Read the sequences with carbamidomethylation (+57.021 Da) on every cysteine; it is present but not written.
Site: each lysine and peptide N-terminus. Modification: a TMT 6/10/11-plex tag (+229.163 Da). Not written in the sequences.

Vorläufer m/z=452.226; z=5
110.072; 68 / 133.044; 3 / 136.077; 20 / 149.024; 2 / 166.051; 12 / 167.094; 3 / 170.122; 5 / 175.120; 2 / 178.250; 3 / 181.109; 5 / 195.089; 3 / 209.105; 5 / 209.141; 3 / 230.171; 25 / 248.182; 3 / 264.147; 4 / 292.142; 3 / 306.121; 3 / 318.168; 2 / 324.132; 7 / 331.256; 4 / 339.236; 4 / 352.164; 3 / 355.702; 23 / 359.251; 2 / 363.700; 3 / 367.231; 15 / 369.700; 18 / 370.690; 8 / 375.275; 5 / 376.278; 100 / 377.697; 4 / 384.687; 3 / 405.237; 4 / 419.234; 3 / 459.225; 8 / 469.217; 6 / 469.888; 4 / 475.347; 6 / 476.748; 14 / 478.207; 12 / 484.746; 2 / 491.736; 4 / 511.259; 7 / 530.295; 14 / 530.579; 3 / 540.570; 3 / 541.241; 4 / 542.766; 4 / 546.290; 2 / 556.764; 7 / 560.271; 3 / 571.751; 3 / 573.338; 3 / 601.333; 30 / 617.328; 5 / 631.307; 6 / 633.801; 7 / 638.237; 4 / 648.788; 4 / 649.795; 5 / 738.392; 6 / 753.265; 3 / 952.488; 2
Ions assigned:
y1 +K: 376.278
y2 +V: 475.347
b1 +H: 367.231
b2 +Y: 530.295
b3 +A: 601.333
b4 +H: 738.392
b4++: 369.700
b6++ +ED: 491.736
b7++ +C: 571.751
b9++ +PG: 648.788
b12+++ +HAD: 540.570
y1-NH3: 359.251
a1: 339.236
a3: 573.338
internal GH-CO: 167.094
internal AH-CO: 181.109
internal GH: 195.089
internal AH: 209.105
internal PGH: 292.142
internal HAD: 324.132
internal PGHAD: 478.207
H immonium: 110.072
C(cam) immonium: 133.044
Y immonium: 136.077
cleaved tag: 230.171
Assignment: HYAHEDCPGHADYVK (leaning)
Neutral mass: 2256.094 Da

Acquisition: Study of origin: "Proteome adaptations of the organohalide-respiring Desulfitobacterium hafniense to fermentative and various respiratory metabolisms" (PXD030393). Taxon: Desulfitobacterium hafniense DCB-2. Recorded for this sample: strain: DCB-2; material: cells; extract: OFF-Gel peptide fraction; fraction: 08. Cleavage enzyme: trypsin. For these measurements the instrument was Orbitrap Fusion Lumos and fragmentation was done by HCD.